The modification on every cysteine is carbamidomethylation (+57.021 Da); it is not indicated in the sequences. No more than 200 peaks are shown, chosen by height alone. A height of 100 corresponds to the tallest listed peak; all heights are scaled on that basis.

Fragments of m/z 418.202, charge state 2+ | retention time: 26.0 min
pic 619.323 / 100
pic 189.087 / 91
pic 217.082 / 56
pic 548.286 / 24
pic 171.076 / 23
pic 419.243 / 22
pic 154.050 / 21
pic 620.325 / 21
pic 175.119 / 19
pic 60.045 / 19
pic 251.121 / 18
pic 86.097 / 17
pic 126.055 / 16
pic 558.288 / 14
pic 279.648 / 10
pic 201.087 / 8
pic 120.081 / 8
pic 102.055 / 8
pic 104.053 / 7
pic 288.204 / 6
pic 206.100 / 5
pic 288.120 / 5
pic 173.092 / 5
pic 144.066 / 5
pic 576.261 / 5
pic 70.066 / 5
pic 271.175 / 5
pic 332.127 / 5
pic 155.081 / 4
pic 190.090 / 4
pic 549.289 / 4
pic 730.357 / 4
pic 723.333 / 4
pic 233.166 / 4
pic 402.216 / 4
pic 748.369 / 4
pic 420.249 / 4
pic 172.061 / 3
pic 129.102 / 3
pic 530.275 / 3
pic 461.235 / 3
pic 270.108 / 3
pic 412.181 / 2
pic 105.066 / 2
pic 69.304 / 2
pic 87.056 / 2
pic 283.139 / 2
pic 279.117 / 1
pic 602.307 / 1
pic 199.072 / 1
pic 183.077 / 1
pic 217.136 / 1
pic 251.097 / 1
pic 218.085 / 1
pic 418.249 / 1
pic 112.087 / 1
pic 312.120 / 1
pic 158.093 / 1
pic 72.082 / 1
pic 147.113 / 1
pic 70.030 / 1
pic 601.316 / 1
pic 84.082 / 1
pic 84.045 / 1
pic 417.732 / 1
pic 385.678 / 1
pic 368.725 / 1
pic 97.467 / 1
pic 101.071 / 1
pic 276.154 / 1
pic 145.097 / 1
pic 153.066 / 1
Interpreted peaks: a_1 = 60.045; imm E-H2O = 84.045; imm L/I = 86.097; imm E = 102.055; imm M = 104.053; imm R-NH3 = 112.087; y_1-NH3 = 158.093; int(EA-CO) = 173.092; y_1 = 175.119; int(EA-H2O) = 183.077; a_2 = 189.087; a_2 13C = 190.090; b_2-H2O = 199.072; int(EA) = 201.087; b_2 = 217.082; b_2 13C = 218.085; b_3-H2O = 270.108; y_2-NH3 = 271.175; b_3 = 288.120; y_2 = 288.204; int(AEM) = 332.127; y_3-NH3 = 402.216; y_4-H2O = 530.275; y_4 = 548.286; y_4 13C = 549.289; y_5-H2O = 601.316; y_5 = 619.323; y_5 13C = 620.325; y_6-H2O = 730.357; y_6 = 748.369
Candidate peptides: {"SEAEMLR": "confident, 99%"}
Modified residues: none; Molecular formula: C33H58N10O13S; Theoretical neutral mass: 834.3906 Da; Stretches of unproven order: E4-M5

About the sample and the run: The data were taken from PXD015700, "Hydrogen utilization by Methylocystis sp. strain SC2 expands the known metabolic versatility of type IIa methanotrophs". The sample was taken from Methylocystis hydrogenophila. Sample conditions: strain: SC2; material: cells. Protein digestion was performed with trypsin. Instrument = Q Exactive.